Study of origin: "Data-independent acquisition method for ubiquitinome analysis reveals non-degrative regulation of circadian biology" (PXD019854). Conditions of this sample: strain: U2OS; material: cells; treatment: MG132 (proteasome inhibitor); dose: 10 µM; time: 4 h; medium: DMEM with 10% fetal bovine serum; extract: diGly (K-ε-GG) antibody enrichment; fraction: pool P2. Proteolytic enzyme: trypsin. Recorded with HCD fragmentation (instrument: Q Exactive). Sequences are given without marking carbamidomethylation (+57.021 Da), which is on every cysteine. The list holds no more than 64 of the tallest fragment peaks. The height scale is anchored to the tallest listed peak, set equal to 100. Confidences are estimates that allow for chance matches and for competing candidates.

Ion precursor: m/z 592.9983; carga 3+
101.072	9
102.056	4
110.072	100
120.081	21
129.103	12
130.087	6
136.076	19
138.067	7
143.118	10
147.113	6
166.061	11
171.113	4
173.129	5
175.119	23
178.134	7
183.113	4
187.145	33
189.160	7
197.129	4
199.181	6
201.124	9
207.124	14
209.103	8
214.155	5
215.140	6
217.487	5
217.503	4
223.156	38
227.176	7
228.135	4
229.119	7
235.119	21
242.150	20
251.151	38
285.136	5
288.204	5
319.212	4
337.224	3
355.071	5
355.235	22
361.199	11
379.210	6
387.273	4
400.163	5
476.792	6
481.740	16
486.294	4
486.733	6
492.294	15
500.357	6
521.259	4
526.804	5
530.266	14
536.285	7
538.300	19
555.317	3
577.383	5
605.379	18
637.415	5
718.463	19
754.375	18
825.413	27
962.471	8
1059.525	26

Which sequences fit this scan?
1) HLQLLLPHATDIYSR [99%]

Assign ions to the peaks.
imm H: 110.072
b2+: 251.151
a2+: 223.156
y7+: 825.413
y9+: 1059.525
y1+: 175.119
int. LQL: 355.235
int. PH: 235.119
int. LQ: 242.150
b6+: 718.463
y4+: 538.300
imm Y: 136.076
b5+: 605.379
y6+: 754.375
y8++: 481.740
b4+: 492.294
int. PH-CO: 207.124
y9++: 530.266
b3-H2O+: 361.199
imm Q: 101.072
int. DI-CO: 201.124
y8+: 962.471
int. HA: 209.103
int. DI: 229.119
int. LL: 227.176
b3+: 379.210
b8++: 476.792
int. LL-CO: 199.181
int. LQ-CO: 214.155
a5+: 577.383
y9-H2O++: 521.259

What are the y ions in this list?
y1, y4, y6, y7, y8 and y9.

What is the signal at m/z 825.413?
m/z 825.413 is identified as y7+, representing the last 7 residues (ATDIYSR), charge 1+.

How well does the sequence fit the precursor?
Calculated m/z 592.9967 implies an error of +2.7 ppm.